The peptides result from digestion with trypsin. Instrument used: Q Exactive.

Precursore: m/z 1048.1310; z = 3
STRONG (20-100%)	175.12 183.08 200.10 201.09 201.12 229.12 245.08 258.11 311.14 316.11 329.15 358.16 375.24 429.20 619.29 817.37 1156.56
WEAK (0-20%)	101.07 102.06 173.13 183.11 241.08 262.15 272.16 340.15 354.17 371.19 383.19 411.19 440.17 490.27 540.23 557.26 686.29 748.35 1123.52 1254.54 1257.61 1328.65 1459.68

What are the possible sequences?
1. LDEAQELADEAESLAMATPNKS[Phospho]EEDLSR [0.99]

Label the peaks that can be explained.
101.07	Imm-Q
102.06	Imm-E
175.12	y1
183.08	int EA-H2O
200.10	int AQ
201.09	int EA
201.12	a2
229.12	b2
245.08	int DE
258.11	int QE
262.15	y2
272.16	int SLA
311.14	int EAQ-H2O
316.11	int DEA
329.15	int EAQ
340.15	b3-H2O
358.16	b3
371.19	int QEL
375.24	y3
411.19	b4-H2O
429.20	b4
490.27	y4
540.23	b5-NH3
557.26	b5
686.29	b6
748.35	y6
817.37	y7-H3PO4
1123.52	y21-H3PO4++
1156.56	y10-H3PO4
1254.54	y10
1257.61	y11-H3PO4
1328.65	y12-H3PO4
1459.68	y13-H3PO4